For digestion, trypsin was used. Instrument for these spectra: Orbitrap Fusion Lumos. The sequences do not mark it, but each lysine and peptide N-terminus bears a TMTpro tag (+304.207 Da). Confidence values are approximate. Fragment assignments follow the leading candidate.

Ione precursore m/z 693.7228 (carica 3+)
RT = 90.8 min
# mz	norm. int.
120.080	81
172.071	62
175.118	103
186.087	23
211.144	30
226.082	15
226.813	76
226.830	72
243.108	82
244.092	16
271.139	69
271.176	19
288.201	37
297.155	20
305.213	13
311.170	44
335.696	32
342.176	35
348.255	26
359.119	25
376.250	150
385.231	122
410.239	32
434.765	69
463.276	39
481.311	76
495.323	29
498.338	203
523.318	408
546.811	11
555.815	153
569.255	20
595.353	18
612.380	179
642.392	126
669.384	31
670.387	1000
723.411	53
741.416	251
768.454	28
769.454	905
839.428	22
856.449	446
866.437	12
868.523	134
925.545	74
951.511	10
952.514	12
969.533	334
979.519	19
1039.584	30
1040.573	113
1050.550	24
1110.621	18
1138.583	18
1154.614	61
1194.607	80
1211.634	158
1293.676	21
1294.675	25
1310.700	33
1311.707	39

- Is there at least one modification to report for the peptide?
  None to report.

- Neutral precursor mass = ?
  With 1.00728 as the proton mass, (m/z − 1.00728) × 3 = 2078.147 Da.

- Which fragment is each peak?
  - b3, 670.387
- b4, 769.454
- y7, 856.449
- b2, 523.318
- y8, 969.533
- y6, 741.416
- y4, 498.338
- y5, 612.380
- y11, 1211.634
- b1, 376.250
- b5, 868.523
- a3, 642.392
- y9, 1040.573
- y1, 175.118
- internal GNA, 243.108
- imm. F, 120.080
- y11-NH3, 1194.607
- y4-NH3, 481.311
- b6, 925.545
- internal VGN, 271.139
- internal GN, 172.071
- y10, 1154.614
- y6-H2O, 723.411
- y12 M+1, 1311.707
- y2, 288.201
- internal VGNA, 342.176
- y12, 1310.700
- internal PL, 211.144
- b7, 1039.584
- a2, 495.323
- a1, 348.255
- y12-NH3 M+1, 1294.675
- internal DEN, 359.119
- internal NA, 186.087
- y7-NH3, 839.428
- y12-NH3, 1293.676
- y2-NH3, 271.176
- y5-NH3, 595.353
- b8, 1110.621
- internal EN, 244.092
- internal EN-H2O, 226.082
- whole tag, 305.213
- y8-NH3, 952.514

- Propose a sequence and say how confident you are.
  AFFVVGNALDENPLIR (high, 99%)

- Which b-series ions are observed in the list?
  b1, b2, b3, b4, b5, b6, b7 and b8.